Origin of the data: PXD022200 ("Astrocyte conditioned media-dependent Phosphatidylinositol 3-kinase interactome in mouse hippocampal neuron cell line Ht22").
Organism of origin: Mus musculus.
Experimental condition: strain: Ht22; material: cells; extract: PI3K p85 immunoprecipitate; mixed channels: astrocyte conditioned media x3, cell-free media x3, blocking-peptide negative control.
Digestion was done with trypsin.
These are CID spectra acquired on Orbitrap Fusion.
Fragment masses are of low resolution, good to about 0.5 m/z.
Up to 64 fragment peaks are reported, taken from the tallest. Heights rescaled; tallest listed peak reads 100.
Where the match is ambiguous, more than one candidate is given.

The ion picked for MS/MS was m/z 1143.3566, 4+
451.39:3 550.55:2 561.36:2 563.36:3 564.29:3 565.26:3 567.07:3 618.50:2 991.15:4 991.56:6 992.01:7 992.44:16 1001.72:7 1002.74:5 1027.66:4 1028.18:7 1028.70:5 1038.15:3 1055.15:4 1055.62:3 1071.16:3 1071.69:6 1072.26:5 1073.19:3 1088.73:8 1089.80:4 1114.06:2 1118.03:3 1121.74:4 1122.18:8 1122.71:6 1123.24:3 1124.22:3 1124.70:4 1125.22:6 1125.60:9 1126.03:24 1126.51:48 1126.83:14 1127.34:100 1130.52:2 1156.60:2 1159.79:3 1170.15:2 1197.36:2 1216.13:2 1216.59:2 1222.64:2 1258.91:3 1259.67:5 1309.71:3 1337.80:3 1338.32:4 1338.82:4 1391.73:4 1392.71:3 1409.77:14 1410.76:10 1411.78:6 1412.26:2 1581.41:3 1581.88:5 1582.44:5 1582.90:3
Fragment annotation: 451.39 [y1] | 550.55 [y2] | 1001.72 [y6] | 1088.73 [y7] | 1159.79 [y8] | 1337.80 [y22(2+)] | 1581.41 [y27(2+)] | 618.50 [b3] | 1409.77 [b11] | 1391.73 [b11-H2O] | 1002.74 [y6 iso1] | 1089.80 [y7 iso1] | 1410.76 [b11 iso1]
Sequence: (+304.21)-SLLSTGDENSTPGDAFGEM(+15.99)VTSPLTQLTLQASPLQIVK(+304.21) - probable
PTMs: an iTRAQ 8-plex tag on the N-terminus, oxidation on M19 and an iTRAQ 8-plex tag on K38
Chemical formula: C185[13C]14H329N49[15N]2O68S
Theoretical neutral mass: 4569.3985 Da
Precursor error: -0.3 ppm
Explained intensity: 15%
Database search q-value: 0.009
Stretches of unproven order: S1-L3, S4-T11, P12-F16, G17-Q30, P33-I36